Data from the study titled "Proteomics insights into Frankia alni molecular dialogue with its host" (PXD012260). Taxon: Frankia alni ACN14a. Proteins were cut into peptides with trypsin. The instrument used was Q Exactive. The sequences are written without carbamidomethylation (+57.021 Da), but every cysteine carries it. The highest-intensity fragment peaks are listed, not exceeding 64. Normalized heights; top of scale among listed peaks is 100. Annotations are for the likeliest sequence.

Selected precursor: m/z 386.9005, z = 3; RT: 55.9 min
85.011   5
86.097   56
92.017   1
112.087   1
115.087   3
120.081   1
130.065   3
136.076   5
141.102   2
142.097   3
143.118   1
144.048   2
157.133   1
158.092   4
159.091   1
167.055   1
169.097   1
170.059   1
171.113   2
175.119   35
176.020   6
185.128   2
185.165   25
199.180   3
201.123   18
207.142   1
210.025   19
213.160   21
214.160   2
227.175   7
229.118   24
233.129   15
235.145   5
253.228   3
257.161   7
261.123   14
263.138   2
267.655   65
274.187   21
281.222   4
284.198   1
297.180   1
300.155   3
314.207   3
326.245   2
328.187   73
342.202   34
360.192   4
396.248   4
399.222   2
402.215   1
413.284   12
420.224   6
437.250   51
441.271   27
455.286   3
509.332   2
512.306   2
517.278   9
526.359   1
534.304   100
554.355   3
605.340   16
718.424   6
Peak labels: L/I immonium at 86.10 | R-NH3 immonium at 112.09 | Y immonium at 136.08 | internal AP-CO at 141.10 | internal LA-CO at 157.13 | y1-NH3 at 158.09 | internal AP at 169.10 | y1 at 175.12 | internal LA at 185.13 | a2 at 185.17 | internal LL-CO at 199.18 | internal ID-CO at 201.12 | b2 at 213.16 | b2 iso1 at 214.16 | internal LL at 227.18 | internal ID at 229.12 | internal PY-CO at 233.13 | internal YV-CO at 235.15 | y2-NH3 at 257.16 | internal PY at 261.12 | internal YV at 263.14 | y4^2 at 267.66 | y2 at 274.19 | b3 at 328.19 | internal IDL at 342.20 | internal PYV at 360.19 | y3-NH3 at 420.22 | y3 at 437.25 | b4 at 441.27 | internal IDLL at 455.29 | y4-NH3 at 517.28 | a5 at 526.36 | y4 at 534.30 | b5 at 554.36 | y5 at 605.34 | y6 at 718.42
Suggested sequence: VIDLLAPYVR
Confidence in the match: near certain
Chemical formula: C55H91N13O14 | Calculated monoisotopic mass: 1157.6808 Da | Precursor error: -1.0 ppm | Intensity explained: 88% | Backbone bonds with an ion: 8 of 9 | From protein: ATP synthase subunit beta (atpD, Q0RDB4) | Order not fixed by the main ion series: V1-I2